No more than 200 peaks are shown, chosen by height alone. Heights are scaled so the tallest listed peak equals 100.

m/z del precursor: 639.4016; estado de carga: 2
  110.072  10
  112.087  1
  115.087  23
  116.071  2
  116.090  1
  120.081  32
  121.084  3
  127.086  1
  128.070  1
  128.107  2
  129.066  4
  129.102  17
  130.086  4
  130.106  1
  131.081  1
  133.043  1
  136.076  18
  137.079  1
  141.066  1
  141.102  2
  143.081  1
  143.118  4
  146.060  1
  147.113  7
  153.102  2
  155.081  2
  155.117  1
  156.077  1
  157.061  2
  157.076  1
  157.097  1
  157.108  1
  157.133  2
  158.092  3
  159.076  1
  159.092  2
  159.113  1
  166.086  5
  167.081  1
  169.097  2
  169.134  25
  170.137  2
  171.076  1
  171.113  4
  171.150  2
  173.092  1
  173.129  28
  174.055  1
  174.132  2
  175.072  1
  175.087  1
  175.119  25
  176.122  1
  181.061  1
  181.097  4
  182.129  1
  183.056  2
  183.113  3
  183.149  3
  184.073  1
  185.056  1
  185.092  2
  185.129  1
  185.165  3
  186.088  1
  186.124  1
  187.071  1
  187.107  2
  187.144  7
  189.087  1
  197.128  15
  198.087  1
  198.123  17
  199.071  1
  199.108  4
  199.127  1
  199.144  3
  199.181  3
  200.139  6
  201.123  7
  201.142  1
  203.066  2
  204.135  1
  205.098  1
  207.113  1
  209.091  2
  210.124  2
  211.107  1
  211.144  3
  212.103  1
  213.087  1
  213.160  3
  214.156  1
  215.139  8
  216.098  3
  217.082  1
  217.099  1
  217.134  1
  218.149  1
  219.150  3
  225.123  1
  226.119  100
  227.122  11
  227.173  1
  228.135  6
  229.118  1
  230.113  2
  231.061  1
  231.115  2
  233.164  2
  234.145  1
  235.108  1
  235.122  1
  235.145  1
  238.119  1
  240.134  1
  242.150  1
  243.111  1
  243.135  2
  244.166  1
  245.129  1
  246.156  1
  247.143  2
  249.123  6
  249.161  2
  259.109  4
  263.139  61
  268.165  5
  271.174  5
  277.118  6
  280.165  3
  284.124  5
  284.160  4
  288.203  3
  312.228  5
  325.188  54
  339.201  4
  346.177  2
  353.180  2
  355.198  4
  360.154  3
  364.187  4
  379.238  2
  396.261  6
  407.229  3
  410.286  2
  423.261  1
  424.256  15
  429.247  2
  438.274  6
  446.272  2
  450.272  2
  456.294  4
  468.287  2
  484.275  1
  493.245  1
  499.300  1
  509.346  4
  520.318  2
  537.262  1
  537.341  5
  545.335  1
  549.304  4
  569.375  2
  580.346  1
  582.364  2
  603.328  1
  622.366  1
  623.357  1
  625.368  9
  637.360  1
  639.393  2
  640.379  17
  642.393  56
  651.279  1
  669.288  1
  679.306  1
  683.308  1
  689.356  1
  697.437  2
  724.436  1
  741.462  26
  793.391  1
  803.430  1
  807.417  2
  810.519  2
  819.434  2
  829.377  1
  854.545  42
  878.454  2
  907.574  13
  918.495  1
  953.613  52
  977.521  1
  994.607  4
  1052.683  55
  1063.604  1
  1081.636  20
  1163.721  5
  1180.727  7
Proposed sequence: PQVVLVPVASLR, probability 99%
Modified residues: none | Chemical formula: C59H104N16O15 | Monoisotopic mass: 1276.7867 Da | Mass error: +1.5 ppm | Intensity explained: 57% | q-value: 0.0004 | Protein: phosphatidylinositol-3,5-bisphosphate 3-phosphatase (LOC118262807, A0A2H1WKH1) | Location: 548-559 | Protein's organism: Spodoptera frugiperda | Precursor neutral mass: 1276.789 Da | Residues whose order the peaks leave open: P1-Q2, A9-S10
Marked peaks:
112.087: imm R-NH3
131.081: internal AS-CO
141.066: internal AS-H2O
143.118: internal VA-CO
157.108: y1-H2O
158.092: y1-NH3
159.076: internal AS
169.134: internal VP-CO
170.137: internal VP-CO isotope
171.113: internal VA
171.150: internal VV-CO
173.129: internal SL-CO
174.132: internal SL-CO isotope
175.119: y1
176.122: y1 isotope
183.113: internal SL-H2O
185.165: internal VL-CO
197.128: internal VP
198.123: a2
199.127: a2 isotope
199.144: internal VV
200.139: internal QV-CO
201.123: internal SL
201.142: internal QV-CO isotope
209.091: b2-NH3
213.160: internal VL
226.119: b2
227.122: b2 isotope
228.135: internal QV
268.165: internal PVA
271.174: y2-NH3
288.203: y2
312.228: internal VVL
325.188: b3
355.198: internal PVAS
396.261: a4
407.229: b4-NH3
424.256: b4
429.247: y4-NH3
446.272: y4
509.346: a5
520.318: b5-NH3
537.341: b5
545.335: y5
582.364: y11-NH3^2
625.368: y6-NH3
642.393: y6
724.436: y7-NH3
741.462: y7
854.545: y8
953.613: y9
1052.683: y10
1163.721: y11-NH3

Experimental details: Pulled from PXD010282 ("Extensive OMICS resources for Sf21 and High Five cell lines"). Species in the dataset: Spodoptera frugiperda and Trichoplusia ni. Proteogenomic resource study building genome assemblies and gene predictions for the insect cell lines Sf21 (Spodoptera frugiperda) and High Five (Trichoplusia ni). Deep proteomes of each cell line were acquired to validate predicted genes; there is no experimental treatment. The protein sample was treated with trypsin for digestion. Processing: isotope clusters collapsed and converted to charge 1; other peaks left as measured.